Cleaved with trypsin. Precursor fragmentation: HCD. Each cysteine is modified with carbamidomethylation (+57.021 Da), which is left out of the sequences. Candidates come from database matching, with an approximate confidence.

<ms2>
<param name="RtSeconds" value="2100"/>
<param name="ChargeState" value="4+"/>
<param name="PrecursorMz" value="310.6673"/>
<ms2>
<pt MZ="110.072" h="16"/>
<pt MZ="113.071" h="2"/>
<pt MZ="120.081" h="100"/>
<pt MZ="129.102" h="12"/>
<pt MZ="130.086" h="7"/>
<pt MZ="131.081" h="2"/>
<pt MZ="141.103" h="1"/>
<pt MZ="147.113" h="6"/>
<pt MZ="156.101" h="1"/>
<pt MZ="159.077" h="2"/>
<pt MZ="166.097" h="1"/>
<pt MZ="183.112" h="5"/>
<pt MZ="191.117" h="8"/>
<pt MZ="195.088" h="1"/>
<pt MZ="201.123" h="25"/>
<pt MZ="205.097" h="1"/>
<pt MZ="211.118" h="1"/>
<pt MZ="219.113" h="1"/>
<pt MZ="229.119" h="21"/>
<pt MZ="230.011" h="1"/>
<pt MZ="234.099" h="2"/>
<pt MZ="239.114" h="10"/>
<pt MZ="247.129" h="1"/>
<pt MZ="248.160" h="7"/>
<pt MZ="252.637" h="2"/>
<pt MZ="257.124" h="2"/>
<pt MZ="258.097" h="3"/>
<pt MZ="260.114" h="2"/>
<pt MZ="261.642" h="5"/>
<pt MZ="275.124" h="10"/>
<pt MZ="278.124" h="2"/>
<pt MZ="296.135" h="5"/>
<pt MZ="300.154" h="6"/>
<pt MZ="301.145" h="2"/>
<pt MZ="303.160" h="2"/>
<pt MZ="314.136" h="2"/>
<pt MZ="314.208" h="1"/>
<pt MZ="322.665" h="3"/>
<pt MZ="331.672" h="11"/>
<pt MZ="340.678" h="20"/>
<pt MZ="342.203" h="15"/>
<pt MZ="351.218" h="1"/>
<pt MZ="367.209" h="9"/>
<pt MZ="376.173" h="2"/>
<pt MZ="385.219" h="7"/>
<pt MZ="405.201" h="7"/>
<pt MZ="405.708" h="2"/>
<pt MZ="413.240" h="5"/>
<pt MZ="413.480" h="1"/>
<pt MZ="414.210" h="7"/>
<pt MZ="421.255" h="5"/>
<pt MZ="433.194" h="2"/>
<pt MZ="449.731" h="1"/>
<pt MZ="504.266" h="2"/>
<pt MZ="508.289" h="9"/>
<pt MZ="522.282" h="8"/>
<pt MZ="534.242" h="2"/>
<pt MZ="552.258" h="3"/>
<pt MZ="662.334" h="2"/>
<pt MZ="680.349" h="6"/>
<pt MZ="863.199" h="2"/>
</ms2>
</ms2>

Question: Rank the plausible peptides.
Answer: LDIAFGTHHTK (prob. 99%)

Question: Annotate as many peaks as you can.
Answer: 147.113 = y1, 248.160 = y2, 385.219 = y3, 522.282 = y4, 261.642 = y4++, 680.349 = y6, 340.678 = y6++, 414.210 = y7++, 449.731 = y8++, 300.154 = y8+++, 229.119 = b2, 342.203 = b3, 413.240 = b4, 129.102 = y1-H2O, 130.086 = y1-NH3, 367.209 = y3-H2O, 504.266 = y4-H2O, 252.637 = y4-H2O++, 303.160 = y5-H2O++, 662.334 = y6-H2O, 331.672 = y6-H2O++, 201.123 = a2, 314.208 = a3, 131.081 = internal-GT-CO, 159.077 = internal-GT, 191.117 = internal-AF-CO, 205.097 = internal-FG, 211.118 = internal-TH-CO, 219.113 = internal-AF, 239.114 = internal-TH, 247.129 = internal-HH-CO, 275.124 = internal-HH, 278.124 = internal-GTH-H2O, 296.135 = internal-GTH, 376.173 = internal-THH, 433.194 = internal-GTHH, 110.072 = imm(H), 120.081 = imm(F)

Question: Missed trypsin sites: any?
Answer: No, none.

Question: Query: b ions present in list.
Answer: b2, b3 and b4.

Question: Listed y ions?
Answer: y1, y2, y3, y4, y6, y7 and y8.

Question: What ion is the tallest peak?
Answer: It is imm(F) at m/z 120.081: the immonium ion of phenylalanine.